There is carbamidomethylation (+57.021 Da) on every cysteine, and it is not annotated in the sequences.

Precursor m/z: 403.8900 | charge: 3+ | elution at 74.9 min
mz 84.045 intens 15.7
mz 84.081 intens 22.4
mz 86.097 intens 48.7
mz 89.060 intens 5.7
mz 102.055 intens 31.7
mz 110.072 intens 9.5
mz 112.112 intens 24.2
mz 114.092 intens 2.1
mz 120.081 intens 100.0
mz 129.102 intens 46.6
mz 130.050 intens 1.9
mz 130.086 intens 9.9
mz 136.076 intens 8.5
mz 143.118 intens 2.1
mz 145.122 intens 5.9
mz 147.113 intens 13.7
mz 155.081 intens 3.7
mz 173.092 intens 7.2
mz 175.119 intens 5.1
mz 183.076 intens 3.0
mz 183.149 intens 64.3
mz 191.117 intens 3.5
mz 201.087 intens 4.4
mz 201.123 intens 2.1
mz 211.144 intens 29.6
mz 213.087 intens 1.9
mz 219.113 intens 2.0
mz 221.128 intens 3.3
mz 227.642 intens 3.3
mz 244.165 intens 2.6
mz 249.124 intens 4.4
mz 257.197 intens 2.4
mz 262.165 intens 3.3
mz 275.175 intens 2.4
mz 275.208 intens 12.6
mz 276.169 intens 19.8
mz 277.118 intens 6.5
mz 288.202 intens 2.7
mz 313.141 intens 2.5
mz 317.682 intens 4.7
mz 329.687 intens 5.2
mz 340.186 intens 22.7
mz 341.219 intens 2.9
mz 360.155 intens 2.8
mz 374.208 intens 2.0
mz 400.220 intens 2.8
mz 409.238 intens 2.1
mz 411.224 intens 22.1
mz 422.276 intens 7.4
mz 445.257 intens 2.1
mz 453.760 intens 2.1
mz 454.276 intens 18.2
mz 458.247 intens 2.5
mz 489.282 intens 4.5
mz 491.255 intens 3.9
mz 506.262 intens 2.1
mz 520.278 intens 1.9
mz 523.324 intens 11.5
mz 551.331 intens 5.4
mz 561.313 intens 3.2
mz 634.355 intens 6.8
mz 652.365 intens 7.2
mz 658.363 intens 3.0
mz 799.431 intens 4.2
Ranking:
1. [Delta:H(2)C(2)]-ALEAFETFKK [90%]
Modifications: an acetaldehyde adduct on the N-terminus; Calculated monoisotopic mass: 1208.6441 Da; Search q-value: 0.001; From protein: Sorbitol dehydrogenase (SORD, Q00796); Position in protein: 331-340; Species: Homo sapiens; Observed mass: 1208.648 Da
Annotated peaks: 84.045 imm E-18, 84.081 imm K-17, 86.097 imm L/I, 102.055 imm E, 120.081 imm F, 129.102 y1-18, 130.086 y1-17, 147.113 y1, 173.092 int(EA-28), 183.076 int(EA-18), 183.149 a2, 191.117 int(AF-28), 201.087 int(EA), 211.144 b2, 219.113 int(AF), 221.128 int(TF-28), 249.124 int(TF), 257.197 y2-18, 262.165 y4^2, 275.208 y2, 276.169 int(FK), 277.118 int(FE), 317.682 y5-18^2, 340.186 b3, 400.220 y6^2, 411.224 b4, 422.276 y3, 491.255 y8-18^2, 506.262 int(ETFK), 523.324 y4, 634.355 y5-18, 652.365 y5, 799.431 y6

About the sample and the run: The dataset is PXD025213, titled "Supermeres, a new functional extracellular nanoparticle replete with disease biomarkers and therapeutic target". Sample source (organism): Homo sapiens. Ultracentrifugation and iodixanol gradient isolation, RIPA lysis, SDS-PAGE gel run-in, in-gel trypsin digestion, C18 nanoLC 180 min gradient, Q Exactive Plus data-dependent MS/MS. Enzymatic digestion was performed using trypsin. MS/MS on Q Exactive Plus, fragmentation by HCD.